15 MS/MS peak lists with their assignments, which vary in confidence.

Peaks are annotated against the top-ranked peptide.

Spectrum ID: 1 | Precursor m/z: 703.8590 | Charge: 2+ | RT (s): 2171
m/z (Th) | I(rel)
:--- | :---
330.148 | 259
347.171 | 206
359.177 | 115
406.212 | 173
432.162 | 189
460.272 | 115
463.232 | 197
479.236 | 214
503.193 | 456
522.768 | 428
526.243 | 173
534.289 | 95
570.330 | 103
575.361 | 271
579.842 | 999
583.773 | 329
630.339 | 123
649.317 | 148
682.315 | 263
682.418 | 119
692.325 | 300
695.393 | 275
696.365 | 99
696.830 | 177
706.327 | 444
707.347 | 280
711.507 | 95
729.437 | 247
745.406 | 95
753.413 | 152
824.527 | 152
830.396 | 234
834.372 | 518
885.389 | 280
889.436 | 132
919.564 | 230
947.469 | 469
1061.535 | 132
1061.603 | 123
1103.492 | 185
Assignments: {"y3 +C[Carbamidomethyl]VK": 406.212, "y6 +GD[Carbamidomethyl]A": 706.327, "y7 +Q": 834.372, "y8 +L": 947.469, "b3 +AQF": 347.171, "b3-NH3": 330.148, "int. D[Carbamidomethyl]AC[Carbamidomethyl]V": 503.193}
First choice: AQFILQGD[Carbamidomethyl]AC[Carbamidomethyl]VK (confidence 30%); or AQFILQGDAC[Carbamidomethyl]VK[Carbamidomethyl] (confidence 10%)

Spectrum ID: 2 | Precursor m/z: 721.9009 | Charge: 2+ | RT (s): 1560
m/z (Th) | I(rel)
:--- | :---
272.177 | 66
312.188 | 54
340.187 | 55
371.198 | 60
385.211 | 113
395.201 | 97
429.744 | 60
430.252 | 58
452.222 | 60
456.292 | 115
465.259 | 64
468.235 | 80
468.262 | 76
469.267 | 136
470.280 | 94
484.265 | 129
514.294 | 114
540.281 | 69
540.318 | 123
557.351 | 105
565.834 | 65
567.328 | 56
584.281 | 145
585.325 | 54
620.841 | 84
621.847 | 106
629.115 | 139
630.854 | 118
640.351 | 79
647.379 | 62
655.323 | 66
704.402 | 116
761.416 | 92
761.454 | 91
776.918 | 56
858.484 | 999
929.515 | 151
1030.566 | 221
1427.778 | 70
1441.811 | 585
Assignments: {"y6": 647.379, "y7 +G": 704.402, "y8 +G": 761.416, "y9 +P": 858.484, "y9++": 429.744, "y10 +A": 929.515, "y10++": 465.259, "y11 +T": 1030.566, "b5": 514.294, "b6 +A": 585.325, "y13-H2O++": 620.841, "b6-H2O": 567.328}
First choice: AIEVTAPGGGSLN[Deamidated]KK (confidence 70%)

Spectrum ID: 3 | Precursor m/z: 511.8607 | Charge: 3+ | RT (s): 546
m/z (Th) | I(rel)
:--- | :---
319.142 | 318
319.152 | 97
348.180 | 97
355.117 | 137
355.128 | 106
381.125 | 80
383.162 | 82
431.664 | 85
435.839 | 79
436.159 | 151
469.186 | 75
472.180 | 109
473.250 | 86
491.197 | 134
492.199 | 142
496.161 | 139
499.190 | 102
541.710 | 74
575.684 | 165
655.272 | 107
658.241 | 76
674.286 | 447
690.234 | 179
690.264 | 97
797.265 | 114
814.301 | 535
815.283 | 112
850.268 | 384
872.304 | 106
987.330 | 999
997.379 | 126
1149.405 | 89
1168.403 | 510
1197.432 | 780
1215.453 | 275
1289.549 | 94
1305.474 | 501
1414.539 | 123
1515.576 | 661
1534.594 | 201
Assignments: {"y2 +YH": 319.142, "y4 +GD": 491.197, "y6 +C[Carbamidomethyl]Y": 814.301, "y8 +C[Carbamidomethyl]H[Carbamidomethyl]": 1168.403, "y9 +H": 1305.474, "b9": 1215.453, "b6-H2O++": 431.664, "b8-H2O++": 541.710, "b9-H2O": 1197.432, "int. C[Carbamidomethyl]YGD": 496.161, "int. YGDY": 499.190}
First choice: EVHC[Carbamidomethyl]H[Carbamidomethyl]C[Carbamidomethyl]YGDYH (confidence 20%); or EVH[Carbamidomethyl]C[Carbamidomethyl]HC[Carbamidomethyl]YGDYH (confidence 5%)

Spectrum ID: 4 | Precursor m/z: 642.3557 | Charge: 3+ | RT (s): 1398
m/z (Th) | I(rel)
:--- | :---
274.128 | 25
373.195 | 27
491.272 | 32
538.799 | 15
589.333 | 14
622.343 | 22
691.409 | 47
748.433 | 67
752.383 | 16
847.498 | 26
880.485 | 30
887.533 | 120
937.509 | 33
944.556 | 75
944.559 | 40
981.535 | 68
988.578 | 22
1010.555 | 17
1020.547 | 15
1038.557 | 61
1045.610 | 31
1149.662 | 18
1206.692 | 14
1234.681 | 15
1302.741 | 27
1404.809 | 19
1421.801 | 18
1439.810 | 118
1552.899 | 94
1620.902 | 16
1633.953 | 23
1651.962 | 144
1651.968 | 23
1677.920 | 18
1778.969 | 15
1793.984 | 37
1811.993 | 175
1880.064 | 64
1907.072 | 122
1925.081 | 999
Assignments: {"y6": 748.433, "y7 +V": 847.498, "y8 +P": 944.556, "y9 +T": 1045.610, "y11 +EK": 1302.741, "y12 +H": 1439.810, "y13 +L": 1552.899, "y14 +V": 1651.962, "y15 +C[Carbamidomethyl]": 1811.993, "b2 +LC[Carbamidomethyl]": 274.128, "b3 +V": 373.195, "b6 +LHE": 752.383, "b7 +K": 880.485, "b8 +T": 981.535, "b8++": 491.272, "b10++ +PV": 589.333, "b14": 1677.920, "b15 +T": 1778.969, "y12-H2O": 1421.801, "y14-H2O": 1633.953, "y15-H2O": 1793.984, "parent": 1925.081}
First choice: LC[Carbamidomethyl]VLHEKTPVSEK[Carbamidomethyl]VTK (confidence 45%); or LC[Carbamidomethyl]VLHEKTPVSE[Carbamidomethyl]KVTK (confidence 15%)

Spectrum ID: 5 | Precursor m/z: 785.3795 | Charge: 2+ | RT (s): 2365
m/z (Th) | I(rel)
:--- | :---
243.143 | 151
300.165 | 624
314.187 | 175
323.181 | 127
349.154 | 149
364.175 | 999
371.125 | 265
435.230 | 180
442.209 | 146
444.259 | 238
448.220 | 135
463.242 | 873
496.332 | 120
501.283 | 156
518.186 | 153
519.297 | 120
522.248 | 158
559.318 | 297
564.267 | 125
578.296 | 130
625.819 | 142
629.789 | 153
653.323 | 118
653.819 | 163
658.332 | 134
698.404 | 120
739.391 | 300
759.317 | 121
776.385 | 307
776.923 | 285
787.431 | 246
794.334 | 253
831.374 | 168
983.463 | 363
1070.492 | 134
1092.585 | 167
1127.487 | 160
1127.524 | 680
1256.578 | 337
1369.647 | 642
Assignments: -
First choice: no confident match

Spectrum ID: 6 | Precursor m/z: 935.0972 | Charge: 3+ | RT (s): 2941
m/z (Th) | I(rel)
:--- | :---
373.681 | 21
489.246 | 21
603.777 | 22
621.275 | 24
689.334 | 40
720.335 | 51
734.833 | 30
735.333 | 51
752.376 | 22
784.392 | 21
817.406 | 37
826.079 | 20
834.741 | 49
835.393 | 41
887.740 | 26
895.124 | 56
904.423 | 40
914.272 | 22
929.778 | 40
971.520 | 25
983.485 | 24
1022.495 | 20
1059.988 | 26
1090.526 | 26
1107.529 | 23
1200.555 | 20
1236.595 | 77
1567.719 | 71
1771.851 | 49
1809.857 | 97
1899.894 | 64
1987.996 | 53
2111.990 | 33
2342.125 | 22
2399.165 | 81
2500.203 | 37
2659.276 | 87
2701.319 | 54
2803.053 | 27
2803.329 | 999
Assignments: {"y6": 689.334, "y8 +GA": 817.406, "y9 +S": 904.423, "y12 +FGQ": 1236.595, "y17": 1809.857, "y18++ +R": 983.485, "y20++ +TF": 1107.529, "y21 +Q": 2342.125, "y22 +G": 2399.165, "y24 +PY": 2659.276, "b11++": 603.777, "b13++ +N[Deamidated]F": 734.833, "b14 +V": 1567.719, "b16 +FG": 1771.851, "b17 +Q": 1899.894, "b23++": 1200.555, "parent": 2803.329, "b13++ M+1": 735.333}
First choice: SGPYGQTFRPDN[Deamidated]FVFGQSGAGNNWAK (confidence 85%)
PTMs: deamidation on N12
Chemical formula: C126H175N35O39
Calculated monoisotopic mass: 2802.2786 Da
Explained intensity: 72%
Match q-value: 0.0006

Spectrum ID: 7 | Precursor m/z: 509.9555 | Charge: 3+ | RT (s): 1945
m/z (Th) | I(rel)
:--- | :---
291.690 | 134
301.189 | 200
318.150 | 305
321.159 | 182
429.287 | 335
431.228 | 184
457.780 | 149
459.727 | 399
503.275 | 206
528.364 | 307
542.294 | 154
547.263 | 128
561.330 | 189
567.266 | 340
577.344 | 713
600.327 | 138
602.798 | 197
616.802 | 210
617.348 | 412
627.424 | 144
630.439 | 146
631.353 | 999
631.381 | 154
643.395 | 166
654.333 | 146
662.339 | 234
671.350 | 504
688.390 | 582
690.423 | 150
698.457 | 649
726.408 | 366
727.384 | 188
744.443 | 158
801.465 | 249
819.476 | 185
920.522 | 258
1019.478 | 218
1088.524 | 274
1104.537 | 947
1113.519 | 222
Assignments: {"y6": 631.353, "y7 +I": 744.443, "b5": 542.294, "y11-NH3++": 577.344}
First choice: GK[Carbamidomethyl]DLAELIAAGREK (confidence 25%); or GKD[Carbamidomethyl]LAELIAAGREK (confidence 10%); or [Carbamidomethyl]-GKDLAELIAAGREK (confidence 5%)

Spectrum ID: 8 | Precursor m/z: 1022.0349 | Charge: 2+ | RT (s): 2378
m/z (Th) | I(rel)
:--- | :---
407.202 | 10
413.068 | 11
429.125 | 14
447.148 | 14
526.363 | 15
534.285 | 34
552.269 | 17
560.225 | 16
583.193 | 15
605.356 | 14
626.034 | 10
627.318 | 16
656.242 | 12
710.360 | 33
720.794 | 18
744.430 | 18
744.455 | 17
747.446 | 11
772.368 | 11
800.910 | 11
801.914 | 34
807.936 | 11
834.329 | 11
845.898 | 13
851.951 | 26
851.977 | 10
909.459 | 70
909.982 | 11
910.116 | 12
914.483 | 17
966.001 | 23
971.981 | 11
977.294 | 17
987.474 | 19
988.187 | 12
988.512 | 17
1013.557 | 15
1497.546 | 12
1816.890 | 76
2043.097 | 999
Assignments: {"y5": 534.285, "y7 +PI": 744.430, "y15++": 807.936, "y17 +N[Deamidated]S": 1816.890, "b7": 772.368, "b9 +QS": 987.474}
First choice: IIN[Deamidated]SDEVQSVVNPIKDGSK (confidence 65%)

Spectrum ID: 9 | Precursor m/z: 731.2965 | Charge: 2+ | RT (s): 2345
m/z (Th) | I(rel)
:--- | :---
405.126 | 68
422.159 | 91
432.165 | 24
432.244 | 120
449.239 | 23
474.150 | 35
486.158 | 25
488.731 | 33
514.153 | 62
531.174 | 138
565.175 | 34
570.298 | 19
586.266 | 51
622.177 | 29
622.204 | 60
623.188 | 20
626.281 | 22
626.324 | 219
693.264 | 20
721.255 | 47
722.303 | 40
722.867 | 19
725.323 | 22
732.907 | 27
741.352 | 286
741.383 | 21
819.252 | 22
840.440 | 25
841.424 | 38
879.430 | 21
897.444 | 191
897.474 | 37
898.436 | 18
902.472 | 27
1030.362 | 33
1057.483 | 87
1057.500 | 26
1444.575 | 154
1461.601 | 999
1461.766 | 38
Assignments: {"y3 +WAR": 432.244, "y5 +GH": 626.324, "y6 +D": 741.352, "y8 +GV": 897.444, "y9 +C[Carbamidomethyl]": 1057.483, "b3 +C[Carbamidomethyl]FN[Ammonia-loss]": 405.126, "b5 +C[Carbamidomethyl]G": 622.177, "b6 +V": 721.255, "b9 +DGH": 1030.362, "y8-H2O": 879.430, "b7-NH3": 819.252, "parent-H2O++": 722.303, "parent": 1461.601}
First choice: C[Carbamidomethyl]FN[Ammonia-loss]C[Carbamidomethyl]GVDGHWAR (confidence 50%)

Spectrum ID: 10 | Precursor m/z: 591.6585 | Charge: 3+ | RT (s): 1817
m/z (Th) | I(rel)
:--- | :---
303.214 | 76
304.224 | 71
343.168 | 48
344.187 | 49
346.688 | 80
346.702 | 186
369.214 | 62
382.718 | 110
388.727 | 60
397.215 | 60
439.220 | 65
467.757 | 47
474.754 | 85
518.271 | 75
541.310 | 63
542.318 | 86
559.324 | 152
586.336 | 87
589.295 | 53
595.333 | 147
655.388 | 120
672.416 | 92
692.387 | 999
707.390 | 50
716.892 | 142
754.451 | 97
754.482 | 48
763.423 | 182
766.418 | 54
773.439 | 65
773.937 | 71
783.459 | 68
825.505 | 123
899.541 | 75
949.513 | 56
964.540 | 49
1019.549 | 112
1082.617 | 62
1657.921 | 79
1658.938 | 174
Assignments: -
First choice: no peptide assigned

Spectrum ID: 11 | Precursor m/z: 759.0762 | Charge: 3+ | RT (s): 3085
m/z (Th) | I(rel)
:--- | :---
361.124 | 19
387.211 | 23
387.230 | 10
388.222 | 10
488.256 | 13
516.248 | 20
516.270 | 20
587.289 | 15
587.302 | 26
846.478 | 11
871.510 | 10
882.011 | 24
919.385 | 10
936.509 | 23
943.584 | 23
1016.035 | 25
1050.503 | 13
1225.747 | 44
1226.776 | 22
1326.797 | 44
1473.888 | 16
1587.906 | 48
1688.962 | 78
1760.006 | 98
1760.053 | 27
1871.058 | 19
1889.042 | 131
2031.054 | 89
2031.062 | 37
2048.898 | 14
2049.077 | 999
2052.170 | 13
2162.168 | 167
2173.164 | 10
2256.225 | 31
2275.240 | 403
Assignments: {"y8": 943.584, "y10 +PK[Carbamidomethyl]": 1225.747, "y11 +T": 1326.797, "y13 +NF": 1587.906, "y14 +T": 1688.962, "y15 +A": 1760.006, "y16 +E": 1889.042, "y17 +C[Carbamidomethyl]": 2049.077, "y18 +I": 2162.168, "b3 +LIC[Carbamidomethyl]": 387.211, "b4 +E": 516.248, "b5 +A": 587.289, "b9": 1050.503, "y16-NH3++": 936.509, "y17-H2O": 2031.054, "y17-H2O++": 1016.035, "parent": 2275.240, "int. C[Carbamidomethyl]EA": 361.124}
First choice: LIC[Carbamidomethyl]EATNFTPK[Carbamidomethyl]PITVSWLK (confidence 40%)

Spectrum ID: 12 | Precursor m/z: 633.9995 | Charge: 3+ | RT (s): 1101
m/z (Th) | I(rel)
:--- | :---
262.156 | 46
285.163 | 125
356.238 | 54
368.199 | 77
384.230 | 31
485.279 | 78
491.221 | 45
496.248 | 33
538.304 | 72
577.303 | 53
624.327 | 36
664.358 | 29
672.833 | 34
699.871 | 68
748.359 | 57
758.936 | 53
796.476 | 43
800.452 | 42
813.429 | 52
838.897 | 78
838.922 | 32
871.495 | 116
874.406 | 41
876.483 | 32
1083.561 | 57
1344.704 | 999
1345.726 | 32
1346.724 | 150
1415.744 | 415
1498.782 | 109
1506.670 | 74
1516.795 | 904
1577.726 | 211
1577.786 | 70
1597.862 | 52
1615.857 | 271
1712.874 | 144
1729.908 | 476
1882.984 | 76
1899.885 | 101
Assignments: {"y2 +SR": 262.156, "y4 +NN[Deamidated]": 491.221, "y6 +KE": 748.359, "y12++": 624.327, "y13 +P": 1344.704, "y14 +A": 1415.744, "y15 +T": 1516.795, "y16 +V": 1615.857, "y17 +N": 1729.908, "y17+++": 577.303, "b3 +AVN": 285.163, "b4 +V": 384.230, "b5 +T": 485.279, "y14-NH3++": 699.871, "y15-H2O": 1498.782, "y16-H2O": 1597.862, "y17-NH3": 1712.874, "b6-H2O": 538.304}
First choice: AVNVTAPGGGSLKKENN[Deamidated]SR (confidence 65%); or AVNVTAPGGGSLKKEN[Deamidated]NSR (confidence 20%)

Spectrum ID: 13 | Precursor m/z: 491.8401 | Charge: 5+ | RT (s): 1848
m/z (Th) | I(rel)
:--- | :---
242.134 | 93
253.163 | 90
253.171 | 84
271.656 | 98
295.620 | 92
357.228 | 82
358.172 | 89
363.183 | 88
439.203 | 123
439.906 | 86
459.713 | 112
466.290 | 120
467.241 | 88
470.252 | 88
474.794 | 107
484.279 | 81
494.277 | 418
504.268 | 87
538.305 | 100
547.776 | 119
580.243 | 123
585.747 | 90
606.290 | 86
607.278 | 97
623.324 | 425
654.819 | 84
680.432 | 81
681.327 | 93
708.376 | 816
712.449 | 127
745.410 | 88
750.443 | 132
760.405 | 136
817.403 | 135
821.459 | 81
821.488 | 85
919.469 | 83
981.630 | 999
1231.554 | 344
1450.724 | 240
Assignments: {"y4": 494.277, "y5 +E": 623.324, "y7 +GH": 817.403, "y12++": 681.327, "b4": 467.241, "b9++": 547.776, "b12 +IQD": 1450.724, "y5-NH3": 606.290, "y11-NH3": 1231.554, "b3-NH3": 363.183}
First choice: [Carbamidomethyl]-HKGSFETIHIQDSTGHEFATR (confidence 20%); or H[Carbamidomethyl]KGSFETIHIQDSTGHEFATR (confidence 10%); or HK[Carbamidomethyl]GSFETIHIQDSTGHEFATR (confidence 10%)

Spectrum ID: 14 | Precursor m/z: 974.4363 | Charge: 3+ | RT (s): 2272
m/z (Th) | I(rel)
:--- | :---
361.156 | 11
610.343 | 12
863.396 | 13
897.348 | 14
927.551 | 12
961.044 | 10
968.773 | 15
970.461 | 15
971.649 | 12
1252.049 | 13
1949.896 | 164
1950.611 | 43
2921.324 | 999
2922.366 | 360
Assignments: -
First choice: no reliable match

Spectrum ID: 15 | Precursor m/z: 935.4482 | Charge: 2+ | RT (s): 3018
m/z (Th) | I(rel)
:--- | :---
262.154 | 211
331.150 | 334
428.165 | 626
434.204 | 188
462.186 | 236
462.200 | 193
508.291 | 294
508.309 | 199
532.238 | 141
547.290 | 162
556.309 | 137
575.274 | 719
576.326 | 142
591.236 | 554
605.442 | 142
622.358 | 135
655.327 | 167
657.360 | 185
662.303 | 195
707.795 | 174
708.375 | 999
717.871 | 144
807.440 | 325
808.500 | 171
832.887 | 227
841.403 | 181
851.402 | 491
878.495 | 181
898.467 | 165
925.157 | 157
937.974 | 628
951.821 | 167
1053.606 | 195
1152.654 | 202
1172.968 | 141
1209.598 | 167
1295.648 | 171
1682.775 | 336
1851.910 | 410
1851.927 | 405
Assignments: {"y2 +SR": 262.154, "y4 +VF": 508.291, "y6 +AE": 708.375, "y7 +V": 807.440, "y8 +A": 878.495, "y10++ +NT": 547.290, "y12 +SN[Deamidated]": 1295.648, "b3 +AVC[Carbamidomethyl]": 331.150, "b4 +M": 462.186, "b5 +I": 575.274, "b6 +S": 662.303, "y15-NH3": 1682.775, "y15-H2O++": 841.403}
First choice: AVC[Carbamidomethyl]MISN[Deamidated]NTAVAEVFSR (confidence 50%); or AVC[Carbamidomethyl]MISNN[Deamidated]TAVAEVFSR (confidence 45%)

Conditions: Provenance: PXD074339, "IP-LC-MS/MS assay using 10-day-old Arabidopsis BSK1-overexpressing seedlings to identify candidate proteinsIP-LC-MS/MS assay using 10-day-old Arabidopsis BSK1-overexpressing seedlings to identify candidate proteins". Organism: Arabidopsis thaliana. The study seeks proteins that interact with the kinase BSK1 in Arabidopsis. Conditions of this sample: material: seedlings; time: 10 days; extract: anti-GFP immunoprecipitation. Proteolysis: trypsin. Setup: timsTOF Pro, CID.